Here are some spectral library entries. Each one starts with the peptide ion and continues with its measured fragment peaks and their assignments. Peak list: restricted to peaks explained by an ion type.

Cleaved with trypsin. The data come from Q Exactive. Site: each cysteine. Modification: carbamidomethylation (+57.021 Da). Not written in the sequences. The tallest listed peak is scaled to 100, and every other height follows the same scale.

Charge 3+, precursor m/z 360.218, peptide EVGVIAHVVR
102.056/7 "a1"
110.072/26 "imm. H"
157.134/11 "int(IA-CO)"
175.120/25 "y1"
181.109/4 "int(AH-CO)"
185.130/3 "int(IA)"
201.124/20 "a2"
209.104/18 "int(AH)"
209.140/8 "int(HV-CO)"
211.108/8 "b2-H2O"
237.136/7 "int(HV)"
270.182/5 "int(GVI)"
274.188/12 "y2"
286.141/4 "b3"
308.173/11 "int(AHV)"
322.188/9 "int(IAH)"
373.257/35 "y3"
421.257/3 "int(VIAH)"
493.289/4 "y4-NH3"
510.317/100 "y4"
581.354/83 "y5"
694.438/34 "y6"
Assignment confidence: almost certain

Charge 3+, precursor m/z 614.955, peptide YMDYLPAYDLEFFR
102.056/3 "imm. E"
120.081/24 "imm. F"
136.076/100 "imm. Y"
141.103/13 "int(PA-CO)"
158.093/7 "y1-NH3"
169.097/14 "int(PA)"
175.119/15 "y1"
201.124/10 "int(DL-CO)"
229.119/4 "int(DL)"
243.135/4 "int(LE)"
247.075/3 "int(MD)"
249.159/6 "int(YL-CO)"
251.103/13 "int(DY-CO)"
267.117/16 "a2"
277.155/3 "int(YL)"
279.098/14 "int(DY)"
295.113/6 "b2"
305.161/9 "y2-NH3"
322.188/6 "y2"
332.161/4 "int(PAY)"
358.161/5 "int(DLE)"
392.183/8 "int(DYL)"
410.139/31 "b3"
447.189/12 "int(PAYD)"
452.230/5 "y3-NH3"
469.257/22 "y3"
523.222/2 "int(MDYL)"
598.297/27 "y4"
711.386/32 "y5"
826.412/21 "y6"
989.467/13 "y7"
1060.506/4 "y8"
1157.561/3 "y9"
Assignment confidence: almost certain

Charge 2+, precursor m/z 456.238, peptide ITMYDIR
104.054/18 "imm. M"
112.088/4 "imm. R-NH3"
136.076/65 "imm. Y"
175.120/40 "y1"
187.145/19 "a2"
197.129/10 "b2-H2O"
201.124/14 "int(DI-CO)"
205.101/8 "int(TM-CO)"
215.139/7 "b2"
229.119/6 "int(DI)"
233.095/5 "int(TM)"
251.103/9 "int(YD-CO)"
267.117/15 "int(MY-CO)"
271.177/9 "y2-NH3"
279.098/8 "int(YD)"
288.204/100 "y2"
295.112/5 "int(MY)"
386.204/4 "y3-NH3"
403.232/13 "y3"
410.140/16 "int(MYD)"
566.295/11 "y4"
697.334/20 "y5"
798.382/26 "y6"
Assignment confidence: almost certain

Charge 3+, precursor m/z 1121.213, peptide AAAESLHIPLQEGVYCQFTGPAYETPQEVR
101.070/14 "imm. Q"
110.072/11 "imm. H"
115.087/9 "a2"
120.081/8 "imm. F"
133.044/10 "imm. C(cam)"
136.076/39 "imm. Y"
143.082/9 "b2"
169.098/14 "int(PA)"
175.119/20 "y1"
226.119/13 "int(PQ)"
274.188/18 "y2"
289.097/28 "int(CQ)"
324.101/12 "int(YC)"
339.202/8 "int(PLQ)"
452.160/9 "int(YCQ)"
525.267/11 "b6-H2O"
611.314/11 "y5-NH3"
628.342/71 "y5"
652.341/22 "a7"
680.339/66 "b7"
729.391/52 "y6"
765.422/19 "a8"
793.422/100 "b8"
858.433/33 "y7"
1021.488/33 "y8"
1189.588/84 "y10"
1246.610/80 "y11"
1347.654/62 "y12"
1494.726/14 "y13"
Assignment confidence: almost certain